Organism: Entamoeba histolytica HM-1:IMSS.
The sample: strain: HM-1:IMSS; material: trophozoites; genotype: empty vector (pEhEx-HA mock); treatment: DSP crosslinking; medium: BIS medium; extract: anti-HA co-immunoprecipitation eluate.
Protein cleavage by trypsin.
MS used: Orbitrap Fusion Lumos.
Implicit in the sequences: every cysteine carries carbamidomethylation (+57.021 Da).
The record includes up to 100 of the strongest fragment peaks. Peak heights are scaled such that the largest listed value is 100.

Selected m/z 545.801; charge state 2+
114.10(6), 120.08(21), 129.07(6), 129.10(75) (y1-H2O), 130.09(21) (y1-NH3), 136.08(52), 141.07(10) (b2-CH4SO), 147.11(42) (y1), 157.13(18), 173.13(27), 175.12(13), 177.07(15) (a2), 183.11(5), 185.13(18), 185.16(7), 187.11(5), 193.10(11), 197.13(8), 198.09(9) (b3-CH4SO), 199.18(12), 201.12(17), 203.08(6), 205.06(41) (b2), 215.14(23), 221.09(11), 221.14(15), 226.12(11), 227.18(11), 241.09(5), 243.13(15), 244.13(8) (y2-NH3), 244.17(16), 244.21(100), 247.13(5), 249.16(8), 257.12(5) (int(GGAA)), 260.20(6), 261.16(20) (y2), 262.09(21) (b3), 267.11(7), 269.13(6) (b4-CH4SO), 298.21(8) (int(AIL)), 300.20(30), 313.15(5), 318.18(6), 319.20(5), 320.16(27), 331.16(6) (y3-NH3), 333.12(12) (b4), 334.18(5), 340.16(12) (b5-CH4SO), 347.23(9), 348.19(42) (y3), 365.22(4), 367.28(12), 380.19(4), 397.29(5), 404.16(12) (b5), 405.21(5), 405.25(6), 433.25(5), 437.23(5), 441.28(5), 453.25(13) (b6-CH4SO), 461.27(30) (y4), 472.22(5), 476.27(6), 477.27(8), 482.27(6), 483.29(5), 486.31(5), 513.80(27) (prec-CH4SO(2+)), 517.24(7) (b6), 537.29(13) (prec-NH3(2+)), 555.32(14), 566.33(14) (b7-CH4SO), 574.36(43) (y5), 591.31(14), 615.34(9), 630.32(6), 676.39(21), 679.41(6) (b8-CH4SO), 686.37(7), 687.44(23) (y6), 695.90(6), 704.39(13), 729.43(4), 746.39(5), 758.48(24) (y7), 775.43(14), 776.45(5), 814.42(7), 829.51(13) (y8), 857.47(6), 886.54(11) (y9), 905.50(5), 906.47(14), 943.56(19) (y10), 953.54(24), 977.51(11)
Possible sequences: {"M(+15.99)GGAAILLSNK": "99%"}
Modifications: oxidation on M1 | Chemical formula: C46H83N13O15S | Calculated mass: 1089.5852 Da | Explained intensity: 42% | Cleavages seen: 10 of 10 | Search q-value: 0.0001 | Neutral mass: 1089.587 Da | Order not shown by the fragments: none